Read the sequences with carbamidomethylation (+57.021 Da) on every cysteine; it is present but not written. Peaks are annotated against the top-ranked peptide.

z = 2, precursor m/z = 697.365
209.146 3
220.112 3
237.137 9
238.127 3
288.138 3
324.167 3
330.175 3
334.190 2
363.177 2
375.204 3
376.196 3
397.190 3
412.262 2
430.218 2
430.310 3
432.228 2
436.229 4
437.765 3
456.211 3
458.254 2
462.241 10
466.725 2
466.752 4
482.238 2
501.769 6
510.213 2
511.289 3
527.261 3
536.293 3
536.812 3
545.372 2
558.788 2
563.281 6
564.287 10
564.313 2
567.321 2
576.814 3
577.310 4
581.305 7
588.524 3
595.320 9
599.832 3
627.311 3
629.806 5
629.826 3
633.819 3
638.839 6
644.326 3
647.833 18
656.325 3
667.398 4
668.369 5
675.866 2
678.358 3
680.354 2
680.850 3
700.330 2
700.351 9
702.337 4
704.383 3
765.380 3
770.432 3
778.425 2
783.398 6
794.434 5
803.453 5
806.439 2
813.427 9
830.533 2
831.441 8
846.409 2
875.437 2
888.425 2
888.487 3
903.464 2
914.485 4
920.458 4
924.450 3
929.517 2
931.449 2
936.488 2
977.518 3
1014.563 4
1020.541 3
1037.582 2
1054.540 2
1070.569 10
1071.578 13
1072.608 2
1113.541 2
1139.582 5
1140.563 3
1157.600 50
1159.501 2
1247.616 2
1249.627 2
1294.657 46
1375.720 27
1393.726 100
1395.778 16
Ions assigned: y3 +PMK (375.204); y4 +S (462.241); y5 +T (563.281); y6 +H (700.351); y7 +L (813.427); y10 +GSL (1070.569); y11 +S (1157.600); y12 +H (1294.657); y12++ (647.833); b2 +VH (237.137); b3 +S (324.167); b6 +GSL (581.305); b8 +LH (831.441); b9++ +T (466.752); b11++ +SP (558.788); b12 +M (1247.616); y11-H2O (1139.582); y11-NH3 (1140.563); y12-H2O++ (638.839); b4-H2O (363.177); b9-H2O (914.485); a8 (803.453); precursor (1393.726); y10 13C (1071.578)
Peptide matches:
- VHSGSLLHTSPMK, 99%
Elemental formula: C60H100N18O18S | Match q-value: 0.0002

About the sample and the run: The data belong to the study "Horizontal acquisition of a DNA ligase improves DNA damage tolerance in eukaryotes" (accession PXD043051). Source organism: Adineta vaga. The sample: material: whole animal soluble protein extract. Proteins were cut into peptides with trypsin. The instrument in this experiment was timsTOF Pro.